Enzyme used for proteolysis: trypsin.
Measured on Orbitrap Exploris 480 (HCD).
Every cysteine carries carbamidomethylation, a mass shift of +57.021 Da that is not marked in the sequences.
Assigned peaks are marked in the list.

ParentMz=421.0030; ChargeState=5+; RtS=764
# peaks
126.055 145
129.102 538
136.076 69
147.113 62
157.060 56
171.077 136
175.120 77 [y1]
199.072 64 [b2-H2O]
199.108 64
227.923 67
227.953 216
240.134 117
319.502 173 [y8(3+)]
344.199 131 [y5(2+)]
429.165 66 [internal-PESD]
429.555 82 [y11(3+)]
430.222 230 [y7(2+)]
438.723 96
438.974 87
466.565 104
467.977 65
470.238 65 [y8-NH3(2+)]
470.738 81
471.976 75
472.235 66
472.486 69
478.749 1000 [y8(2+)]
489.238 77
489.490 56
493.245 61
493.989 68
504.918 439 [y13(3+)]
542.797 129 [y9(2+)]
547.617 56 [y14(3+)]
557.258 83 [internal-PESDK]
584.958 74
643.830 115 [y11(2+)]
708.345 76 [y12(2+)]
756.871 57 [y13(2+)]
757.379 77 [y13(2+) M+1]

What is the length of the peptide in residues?
Residues: 18.

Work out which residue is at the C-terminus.
R, arginine.

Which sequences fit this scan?
ESDEKPESDKPGDNIRER
Estimated probability: 99%

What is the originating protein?
Succinyl-CoA:3-ketoacid-coenzyme A transferase (GW7_19761, G5C4R0, Heterocephalus glaber), residues 309 to 326 (other genes whose proteins hold it: 1).

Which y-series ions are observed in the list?
y1, y5, y7, y8, y9, y11, y12, y13 and y14.

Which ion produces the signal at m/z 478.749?
The m/z 478.749 peak is y8(2+), meaning the last 8 residues (PGDNIRER), charge 2+.